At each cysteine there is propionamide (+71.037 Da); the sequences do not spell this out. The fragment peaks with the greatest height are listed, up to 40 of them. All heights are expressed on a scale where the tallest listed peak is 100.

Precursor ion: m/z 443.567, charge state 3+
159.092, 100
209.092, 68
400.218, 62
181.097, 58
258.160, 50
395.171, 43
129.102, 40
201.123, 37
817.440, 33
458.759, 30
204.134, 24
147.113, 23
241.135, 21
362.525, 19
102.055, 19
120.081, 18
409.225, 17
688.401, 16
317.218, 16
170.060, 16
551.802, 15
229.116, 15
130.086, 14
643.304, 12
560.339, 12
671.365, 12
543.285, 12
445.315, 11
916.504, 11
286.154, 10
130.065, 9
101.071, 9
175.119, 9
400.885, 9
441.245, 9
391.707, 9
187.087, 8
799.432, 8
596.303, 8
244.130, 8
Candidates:
#1 EPWVEQDKLGK	99%
Formula: C60H93N15O19
Monoisotopic mass: 1327.6772 Da
Intensity explained: 78%
Bond coverage: 9 of 10
Labelled peaks: y1 +K = 147.11 | y2 +G = 204.13 | y3 +L = 317.22 | y4 +K = 445.32 | y5 +D = 560.34 | y6 +Q = 688.40 | y7 +E = 817.44 | y7++ = 409.23 | y8 +V = 916.50 | y8++ = 458.76 | y9++ +W = 551.80 | y1-H2O = 129.10 | y1-NH3 = 130.09 | y6-NH3 = 671.37 | y7-H2O = 799.43 | y7-H2O++ = 400.22 | y9-NH3++ = 543.29 | b2-H2O = 209.09 | b3-H2O = 395.17 | a1 = 102.06 | internal VE-CO = 201.12 | internal VE = 229.12 | internal DK = 244.13 | internal WV-CO = 258.16 | internal WV = 286.15 | immonium Q = 101.07 | immonium W = 159.09

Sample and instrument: Organism(s): Bos taurus. Experimental condition: strain: German Holstein; material: kidney cortex and medulla; medium: total mixed ration, 15% crude protein. Proteolysis was carried out with trypsin. What were the spectra measured on? Q Exactive HF.